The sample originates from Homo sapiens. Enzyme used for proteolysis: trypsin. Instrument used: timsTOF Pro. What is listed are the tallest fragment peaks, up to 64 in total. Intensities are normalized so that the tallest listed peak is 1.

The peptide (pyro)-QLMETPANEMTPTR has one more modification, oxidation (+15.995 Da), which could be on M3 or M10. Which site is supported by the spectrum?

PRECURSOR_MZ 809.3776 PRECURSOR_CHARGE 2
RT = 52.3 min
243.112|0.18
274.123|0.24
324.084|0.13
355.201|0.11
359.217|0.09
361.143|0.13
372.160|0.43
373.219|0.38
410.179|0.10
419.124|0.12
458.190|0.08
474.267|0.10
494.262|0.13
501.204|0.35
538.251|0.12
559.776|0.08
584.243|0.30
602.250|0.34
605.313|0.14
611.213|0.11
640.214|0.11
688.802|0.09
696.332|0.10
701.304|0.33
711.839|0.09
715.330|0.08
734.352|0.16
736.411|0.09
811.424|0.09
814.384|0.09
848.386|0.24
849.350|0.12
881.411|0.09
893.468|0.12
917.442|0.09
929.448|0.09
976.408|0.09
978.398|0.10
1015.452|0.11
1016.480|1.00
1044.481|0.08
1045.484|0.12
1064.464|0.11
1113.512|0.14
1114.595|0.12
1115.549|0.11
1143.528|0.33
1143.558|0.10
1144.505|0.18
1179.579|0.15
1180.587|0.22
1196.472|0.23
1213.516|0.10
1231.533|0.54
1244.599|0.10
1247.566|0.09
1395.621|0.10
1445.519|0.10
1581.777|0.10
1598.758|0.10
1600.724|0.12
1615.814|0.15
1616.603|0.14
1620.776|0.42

Site = M3; peptide = (pyro)-QLM(ox)ETPANEMTPTR. When tested against b_3 at 372.160, b_4 at 501.204 and y_9 at 1016.480, the placement at M3 holds and the placement at M10 does not.

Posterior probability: 0.99
What each peak is:
y_9 1016.48
b_3 372.16
y_3 373.22
b_4 501.20
b_5 602.25
b_5-H2O 584.24
y_7 848.39
y_6 734.35
y_5 605.31
b_5-CH4SO 538.25
y_4 474.27
y_12-NH3^2 688.80